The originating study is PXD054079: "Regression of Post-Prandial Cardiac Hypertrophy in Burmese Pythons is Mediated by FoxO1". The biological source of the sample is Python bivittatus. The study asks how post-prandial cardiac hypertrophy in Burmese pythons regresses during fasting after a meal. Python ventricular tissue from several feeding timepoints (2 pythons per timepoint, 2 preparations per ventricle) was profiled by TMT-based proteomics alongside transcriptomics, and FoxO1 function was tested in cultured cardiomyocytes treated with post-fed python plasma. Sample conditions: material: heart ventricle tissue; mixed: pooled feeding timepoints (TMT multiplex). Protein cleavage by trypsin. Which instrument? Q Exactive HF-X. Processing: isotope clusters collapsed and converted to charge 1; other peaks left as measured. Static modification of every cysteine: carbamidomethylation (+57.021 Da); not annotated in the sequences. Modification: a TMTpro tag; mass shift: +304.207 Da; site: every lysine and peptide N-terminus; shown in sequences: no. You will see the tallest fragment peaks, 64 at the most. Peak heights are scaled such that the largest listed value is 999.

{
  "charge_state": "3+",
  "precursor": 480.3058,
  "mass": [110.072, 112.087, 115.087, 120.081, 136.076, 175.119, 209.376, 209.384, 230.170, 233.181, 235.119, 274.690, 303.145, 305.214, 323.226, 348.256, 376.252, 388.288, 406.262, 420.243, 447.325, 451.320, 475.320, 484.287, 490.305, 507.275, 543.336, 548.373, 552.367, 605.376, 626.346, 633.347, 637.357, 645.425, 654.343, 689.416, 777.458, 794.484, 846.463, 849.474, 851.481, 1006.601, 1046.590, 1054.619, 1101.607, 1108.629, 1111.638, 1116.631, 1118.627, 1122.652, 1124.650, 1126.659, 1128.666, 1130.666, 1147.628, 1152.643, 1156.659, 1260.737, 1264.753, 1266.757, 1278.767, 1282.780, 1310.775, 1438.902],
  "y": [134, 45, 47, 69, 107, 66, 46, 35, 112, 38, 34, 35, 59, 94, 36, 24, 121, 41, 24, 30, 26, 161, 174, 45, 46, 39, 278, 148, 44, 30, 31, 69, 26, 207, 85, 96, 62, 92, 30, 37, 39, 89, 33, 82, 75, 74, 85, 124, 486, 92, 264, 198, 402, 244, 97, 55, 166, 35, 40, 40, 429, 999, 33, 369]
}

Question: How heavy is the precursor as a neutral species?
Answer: Applying (m/z − 1.00728) × 3 yields 1437.896 Da.

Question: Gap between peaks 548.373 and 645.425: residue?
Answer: A gap of 97.052 fits proline (P), residue mass 97.053.

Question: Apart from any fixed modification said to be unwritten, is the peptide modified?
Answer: Negative.

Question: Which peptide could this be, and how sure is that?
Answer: AVYRPPK
Est. probability: 99%

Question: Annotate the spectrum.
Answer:
1438.902  parent
645.425  y3
475.320  b2
451.320  y1
548.373  y2
376.252  b1
136.076  Imm-Y
305.214  intact tag
794.484  b4
777.458  b4-17
112.087  Imm-R-17
274.690  y2^2+
447.325  a2
348.256  a1

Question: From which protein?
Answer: Titin (TTN, A0A9F5I8Y1), residues 31480 to 31486.

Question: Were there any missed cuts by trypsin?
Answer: The peptide contains none.